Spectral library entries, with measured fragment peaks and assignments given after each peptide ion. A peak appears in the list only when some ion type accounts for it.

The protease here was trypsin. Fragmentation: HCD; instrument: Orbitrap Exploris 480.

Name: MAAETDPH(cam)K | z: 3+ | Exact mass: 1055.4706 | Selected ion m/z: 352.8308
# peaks
129.1022(152) = y1-H2O
130.0862(92) = y1-NH3
143.0815(349) = int. AA
147.1127(157) = y1
173.0919(277) = int. AE-CO
175.0898(250) = a2
201.0868(219) = int. AE
203.0847(127) = b2
219.6263(424) = y3++
264.1454(47) = int. PH(cam)-CO
272.1237(50) = int. AAE
274.1212(64) = b3
292.1403(412) = int. PH(cam)
327.6640(44) = y5++
341.1929(278) = y2
383.1798(207) = y6-H2O++
392.1852(55) = y6++
418.6981(63) = y7-H2O++
420.2350(130) = y3-H2O
427.7033(139) = y7++
438.2455(999) = y3
463.2222(47) = y8++
553.2729(72) = y4
654.3206(290) = y5
765.3517(104) = y6-H2O
783.3630(228) = y6
854.3984(48) = y7
Confidence: 90%